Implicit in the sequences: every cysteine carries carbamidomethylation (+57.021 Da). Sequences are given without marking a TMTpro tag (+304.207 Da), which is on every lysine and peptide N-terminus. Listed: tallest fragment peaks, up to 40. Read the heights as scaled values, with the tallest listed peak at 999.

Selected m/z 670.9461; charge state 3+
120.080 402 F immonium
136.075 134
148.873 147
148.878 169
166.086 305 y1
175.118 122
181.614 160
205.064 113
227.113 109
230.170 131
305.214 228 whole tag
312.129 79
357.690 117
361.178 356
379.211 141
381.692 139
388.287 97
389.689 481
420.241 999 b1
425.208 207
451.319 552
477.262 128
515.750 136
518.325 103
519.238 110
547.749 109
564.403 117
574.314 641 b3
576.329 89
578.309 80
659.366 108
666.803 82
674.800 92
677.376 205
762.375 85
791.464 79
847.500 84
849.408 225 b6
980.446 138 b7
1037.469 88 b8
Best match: DPGM[Oxidation]GAMGGMGGGM[Oxidation]GGGMF
How sure: 35%
Other possibilities: DPGM[Oxidation]GAMGGM[Oxidation]GGGMGGGMF (30%); DPGM[Oxidation]GAMGGMGGGMGGGM[Oxidation]F (25%)
Protein: 60 kDa heat shock protein, mitochondrial (HSPD1, P10809)

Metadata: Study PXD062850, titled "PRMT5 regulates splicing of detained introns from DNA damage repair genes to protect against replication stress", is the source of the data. The sample derives from Homo sapiens. Sample conditions: material: Merkel cell carcinoma cells. The sample was digested using trypsin. Instrument and fragmentation method: Orbitrap Eclipse, HCD.